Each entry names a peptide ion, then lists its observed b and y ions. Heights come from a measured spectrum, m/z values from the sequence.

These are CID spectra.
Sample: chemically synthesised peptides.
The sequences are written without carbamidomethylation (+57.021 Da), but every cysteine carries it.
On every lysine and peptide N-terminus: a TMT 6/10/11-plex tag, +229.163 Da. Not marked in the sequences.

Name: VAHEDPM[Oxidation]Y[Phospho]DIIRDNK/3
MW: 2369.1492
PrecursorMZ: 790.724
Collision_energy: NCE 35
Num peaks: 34
329.239 10 b1
376.276 11 y1
381.227 2 y4^2+
391.206 1 b5^2+
400.276 10 b2
437.769 3 y5^2+
490.319 25 y2
494.311 37 y6^2+
513.250 1 b7^2+
537.335 8 b3
551.825 4 y7^2+
605.346 9 y3
634.765 2 b8^2+
666.377 15 b4
673.339 5 y8^2+
692.278 7 b9^2+
746.857 29 y9^2+
748.820 19 b10^2+
761.447 6 y4
781.404 100 b5
795.383 8 y10^2+
852.897 15 y11^2+
874.531 3 y5
878.457 2 b6
883.413 3 b12^2+
917.418 2 y12^2+
940.926 13 b13^2+
985.948 3 y13^2+
987.615 4 y6
997.948 2 b14^2+
1021.466 11 y14^2+
1025.492 4 b7
1102.642 2 y7
1383.549 4 b9

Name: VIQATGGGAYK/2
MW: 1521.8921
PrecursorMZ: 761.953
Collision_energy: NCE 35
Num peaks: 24
329.239 78 b1
376.276 48 y1
441.748 4 y7^2+
442.323 64 b2
477.266 4 y8^2+
539.339 34 y2
541.296 7 y9^2+
570.381 91 b3
597.838 4 y10^2+
610.376 16 y3
641.418 62 b4
667.398 23 y4
724.419 38 y5
742.466 45 b5
781.441 74 y6
799.488 21 b6
856.509 16 b7
882.488 87 y7
913.530 16 b8
953.525 85 y8
984.568 28 b9
1081.584 72 y9
1147.631 29 b10
1194.668 100 y10

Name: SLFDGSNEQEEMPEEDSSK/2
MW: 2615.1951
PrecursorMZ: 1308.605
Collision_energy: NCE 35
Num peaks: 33
376.276 4 y1
430.286 6 b2
463.308 4 y2
550.340 44 y3
577.355 9 b3
665.367 13 y4
692.382 96 b4
749.403 4 b5
794.409 13 y5
836.435 7 b6
890.891 1 y13^2+
923.452 6 y6
934.407 2 y14^2+
950.478 12 b7
1020.505 100 y7
1079.521 21 b8
1093.965 3 y17^2+
1150.507 3 y18^2+
1151.545 36 y8
1207.579 18 b9
1280.588 18 y9
1336.622 19 b10
1409.630 11 y10
1465.664 38 b11
1537.689 7 y11
1596.705 45 b12
1666.732 5 y12
1693.758 1 b13
1780.774 6 y13
1822.800 5 b14
1867.807 2 y14
1924.828 57 y15
1951.843 5 b15